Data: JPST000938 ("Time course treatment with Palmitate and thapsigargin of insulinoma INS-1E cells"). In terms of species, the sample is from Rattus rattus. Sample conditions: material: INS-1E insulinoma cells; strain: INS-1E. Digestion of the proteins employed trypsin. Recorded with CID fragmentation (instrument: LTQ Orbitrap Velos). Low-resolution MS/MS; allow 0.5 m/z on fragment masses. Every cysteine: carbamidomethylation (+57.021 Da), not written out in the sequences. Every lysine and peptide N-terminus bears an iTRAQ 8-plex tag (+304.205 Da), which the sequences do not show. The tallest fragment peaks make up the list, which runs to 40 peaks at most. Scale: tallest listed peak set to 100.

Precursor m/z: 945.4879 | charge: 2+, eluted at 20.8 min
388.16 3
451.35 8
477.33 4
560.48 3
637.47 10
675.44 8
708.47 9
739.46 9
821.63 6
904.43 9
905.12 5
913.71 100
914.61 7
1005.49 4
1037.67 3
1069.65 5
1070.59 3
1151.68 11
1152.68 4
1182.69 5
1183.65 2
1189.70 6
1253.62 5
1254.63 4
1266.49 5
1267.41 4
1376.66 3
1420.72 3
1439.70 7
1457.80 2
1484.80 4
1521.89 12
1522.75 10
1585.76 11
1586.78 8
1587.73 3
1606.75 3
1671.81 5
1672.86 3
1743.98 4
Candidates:
1. TAM(ox)DNSEIAGEK, high
Modified residues: oxidation on M3
Intensity explained: 31%
Bonds covered: 8 of 11
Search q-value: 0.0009
Measured neutral mass: 1888.961 Da
Residues whose order the peaks leave open: M3-D4, S6-E7, G10-E11
Annotated peaks: y1 = 451.35, b2 = 477.33, y3 = 637.47, y4 = 708.47, b4 = 739.46, y5 = 821.63, y7 = 1037.67, b7 = 1069.65, b7 13C = 1070.59, y8 = 1151.68, y8 13C = 1152.68, b8 = 1182.69, b8 13C = 1183.65, b9 = 1253.62, b9 13C = 1254.63, b11 = 1439.70, y11 = 1484.80